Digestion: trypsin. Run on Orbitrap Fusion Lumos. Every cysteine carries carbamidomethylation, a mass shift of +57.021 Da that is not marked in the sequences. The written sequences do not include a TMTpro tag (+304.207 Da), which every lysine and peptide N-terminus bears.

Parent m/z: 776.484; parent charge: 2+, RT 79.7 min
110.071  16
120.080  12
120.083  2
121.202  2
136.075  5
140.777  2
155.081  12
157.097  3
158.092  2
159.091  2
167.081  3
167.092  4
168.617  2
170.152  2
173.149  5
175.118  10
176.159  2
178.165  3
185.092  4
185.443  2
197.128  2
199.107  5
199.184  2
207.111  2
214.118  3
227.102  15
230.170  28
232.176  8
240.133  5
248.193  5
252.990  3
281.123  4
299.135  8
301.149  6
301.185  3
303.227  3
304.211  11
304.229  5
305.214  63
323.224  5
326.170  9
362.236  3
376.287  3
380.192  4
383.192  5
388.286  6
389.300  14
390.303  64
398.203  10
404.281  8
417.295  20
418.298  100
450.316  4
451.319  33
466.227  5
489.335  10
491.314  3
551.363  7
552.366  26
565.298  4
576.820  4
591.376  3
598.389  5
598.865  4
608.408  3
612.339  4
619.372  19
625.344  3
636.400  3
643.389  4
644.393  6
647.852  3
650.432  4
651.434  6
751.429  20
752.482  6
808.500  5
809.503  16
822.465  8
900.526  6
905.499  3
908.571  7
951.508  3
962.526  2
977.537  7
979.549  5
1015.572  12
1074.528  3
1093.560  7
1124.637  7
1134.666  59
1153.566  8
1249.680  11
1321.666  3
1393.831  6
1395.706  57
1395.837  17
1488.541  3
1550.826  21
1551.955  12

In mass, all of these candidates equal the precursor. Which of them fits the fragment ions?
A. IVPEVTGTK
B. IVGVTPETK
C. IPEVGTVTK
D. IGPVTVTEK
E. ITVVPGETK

IPEVGTVTK, choice C.

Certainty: 0.99
Peak labels:
  418.298 b1
  390.303 a1
  305.214 tag ion
  1134.666 y8
  451.319 y1
  552.366 y2
  809.503 y5
  1551.955 p
  326.170 internal PEV
  908.571 y6
  644.393 b3
  752.482 y4
  651.434 y3
  383.192 internal PEVG